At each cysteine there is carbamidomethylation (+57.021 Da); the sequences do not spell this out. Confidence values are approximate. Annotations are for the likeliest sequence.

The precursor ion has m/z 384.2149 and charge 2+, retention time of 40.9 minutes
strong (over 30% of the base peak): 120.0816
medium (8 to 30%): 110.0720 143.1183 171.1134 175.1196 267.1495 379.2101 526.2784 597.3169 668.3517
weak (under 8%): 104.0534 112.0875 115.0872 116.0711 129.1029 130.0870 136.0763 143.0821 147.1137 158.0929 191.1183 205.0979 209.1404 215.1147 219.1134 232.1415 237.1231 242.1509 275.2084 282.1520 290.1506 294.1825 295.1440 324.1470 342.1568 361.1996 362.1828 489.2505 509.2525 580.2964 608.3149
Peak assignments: 175.1196 [y1 +R] | 232.1415 [y2 +G] | 379.2101 [y3 +F] | 526.2784 [y4 +F] | 597.3169 [y5 +A] | 668.3517 [y6 +A] | 171.1134 [b2 +VA] | 242.1509 [b3 +A] | 158.0929 [y1-NH3] | 215.1147 [y2-NH3] | 361.1996 [y3-H2O] | 362.1828 [y3-NH3] | 509.2525 [y4-NH3] | 143.1183 [a2] | 115.0872 [internal AA-CO] | 143.0821 [internal AA] | 191.1183 [internal AF-CO] | 205.0979 [internal FG] | 219.1134 [internal AF] | 267.1495 [internal FF-CO] | 290.1506 [internal AAF] | 295.1440 [internal FF] | 112.0875 [imm(R-NH3)] | 120.0816 [imm(F)]
Sequence: VAAFFGR 99%
Matched intensity: 85%; Precursor neutral mass: 766.415 Da

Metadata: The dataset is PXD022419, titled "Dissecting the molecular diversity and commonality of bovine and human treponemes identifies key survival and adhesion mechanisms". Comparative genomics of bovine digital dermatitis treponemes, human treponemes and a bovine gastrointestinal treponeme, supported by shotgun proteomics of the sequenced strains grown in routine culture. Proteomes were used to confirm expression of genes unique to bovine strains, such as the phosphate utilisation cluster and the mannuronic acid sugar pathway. The sample: material: cell pellet. The enzyme used for digestion was trypsin. The data come from Q Exactive.